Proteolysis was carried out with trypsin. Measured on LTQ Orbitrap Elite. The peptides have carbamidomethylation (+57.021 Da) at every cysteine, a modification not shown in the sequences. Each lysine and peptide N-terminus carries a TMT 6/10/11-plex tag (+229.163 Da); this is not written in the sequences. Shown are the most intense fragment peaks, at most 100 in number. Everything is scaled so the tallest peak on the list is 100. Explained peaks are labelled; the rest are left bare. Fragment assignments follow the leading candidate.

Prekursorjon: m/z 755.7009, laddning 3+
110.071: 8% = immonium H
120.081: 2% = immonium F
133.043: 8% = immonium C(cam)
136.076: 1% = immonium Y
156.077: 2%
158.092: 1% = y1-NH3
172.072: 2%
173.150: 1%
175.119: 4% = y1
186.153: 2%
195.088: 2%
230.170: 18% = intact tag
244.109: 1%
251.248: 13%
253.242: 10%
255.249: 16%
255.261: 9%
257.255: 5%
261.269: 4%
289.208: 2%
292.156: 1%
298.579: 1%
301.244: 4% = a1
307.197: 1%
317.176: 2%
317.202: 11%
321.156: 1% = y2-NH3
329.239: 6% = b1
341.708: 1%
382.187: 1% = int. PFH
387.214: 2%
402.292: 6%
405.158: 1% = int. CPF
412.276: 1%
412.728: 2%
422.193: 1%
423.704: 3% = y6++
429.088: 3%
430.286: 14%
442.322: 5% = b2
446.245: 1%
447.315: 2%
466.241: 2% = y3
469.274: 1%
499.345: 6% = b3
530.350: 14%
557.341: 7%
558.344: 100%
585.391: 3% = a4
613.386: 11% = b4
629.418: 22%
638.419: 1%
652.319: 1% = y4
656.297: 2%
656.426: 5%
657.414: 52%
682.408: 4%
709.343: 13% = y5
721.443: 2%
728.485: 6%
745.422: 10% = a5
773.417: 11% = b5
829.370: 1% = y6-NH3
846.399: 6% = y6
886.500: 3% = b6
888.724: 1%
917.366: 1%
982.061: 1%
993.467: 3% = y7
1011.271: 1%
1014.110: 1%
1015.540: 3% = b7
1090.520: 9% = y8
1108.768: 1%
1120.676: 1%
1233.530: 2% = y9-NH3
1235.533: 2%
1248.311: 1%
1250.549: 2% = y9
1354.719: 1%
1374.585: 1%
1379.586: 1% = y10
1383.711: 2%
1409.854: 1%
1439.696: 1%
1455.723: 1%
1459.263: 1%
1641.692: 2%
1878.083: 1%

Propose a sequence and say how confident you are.
VLGNCIECPFHGWQYR (99%)

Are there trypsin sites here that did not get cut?
No missed sites.

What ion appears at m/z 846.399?
Ion: y6. m/z: 846.399. Corresponds to the last 6 residues (HGWQYR), charge 1+.